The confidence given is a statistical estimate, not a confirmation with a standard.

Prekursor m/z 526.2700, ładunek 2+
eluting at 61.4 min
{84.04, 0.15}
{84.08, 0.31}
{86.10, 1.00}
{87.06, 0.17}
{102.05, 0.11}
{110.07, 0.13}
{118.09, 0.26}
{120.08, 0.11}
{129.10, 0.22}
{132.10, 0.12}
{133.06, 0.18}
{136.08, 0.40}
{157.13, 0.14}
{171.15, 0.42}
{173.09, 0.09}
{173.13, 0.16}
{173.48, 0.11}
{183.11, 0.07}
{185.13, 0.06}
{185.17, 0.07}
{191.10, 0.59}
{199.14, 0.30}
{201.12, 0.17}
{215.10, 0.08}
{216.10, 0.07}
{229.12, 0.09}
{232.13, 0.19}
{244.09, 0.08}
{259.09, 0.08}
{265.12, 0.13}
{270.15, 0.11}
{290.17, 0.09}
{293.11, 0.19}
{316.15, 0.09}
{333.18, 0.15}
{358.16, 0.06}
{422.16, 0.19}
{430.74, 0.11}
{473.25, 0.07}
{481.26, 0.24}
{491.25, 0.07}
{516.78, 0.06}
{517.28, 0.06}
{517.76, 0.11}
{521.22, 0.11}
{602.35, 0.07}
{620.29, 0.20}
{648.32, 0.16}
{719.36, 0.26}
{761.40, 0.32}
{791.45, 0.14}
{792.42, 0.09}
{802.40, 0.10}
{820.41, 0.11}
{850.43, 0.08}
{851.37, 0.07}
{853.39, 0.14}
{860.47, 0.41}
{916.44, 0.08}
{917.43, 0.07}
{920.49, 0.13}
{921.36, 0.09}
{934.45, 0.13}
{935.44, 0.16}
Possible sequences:
1. VVYEEVTNV (99%)
Chemical formula: C47H74N10O17
Calculated mass: 1050.5233 Da
Explained intensity: 38%
Cleavages seen: 6 of 8
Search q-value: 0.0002
From protein: Dipeptidyl peptidase 9 (DPP9, Q86TI2)
Residues: 411-419
Protein's organism: Homo sapiens
Measured neutral mass: 1050.525 Da
Order not shown by the fragments: Y3-E4
Fragment ions:
y1: 118.09
y2: 232.13
y3: 333.18
y7: 853.39
b2: 199.14
b4: 491.25
b5: 620.29
b6: 719.36
b7: 820.41
b8: 934.45
y2-17: 215.10
y3-17: 316.15
y8-17: 935.44
b7-18: 802.40
b8-18: 916.44
b8-17: 917.43
a2: 171.15
internal-EEV: 358.16
internal-YEE: 422.16
internal-VYEE: 521.22
Imm-E-18: 84.04
Imm-N: 87.06
Imm-E: 102.05
Imm-Y: 136.08

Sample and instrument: Species sampled: Homo sapiens. Sample conditions: run type: fraction series; strain: SK-N-MC expressing HLA-A*02:01; material: cells; health: Ewing sarcoma; treatment: interferon gamma; dose: 100 IU/mL; time: 24 h; extract: HLA class I peptides (bb7.2 immunoprecipitation); fraction: 5. No protease was added before measurement. MS2 spectra: HCD, acquired on Orbitrap Fusion.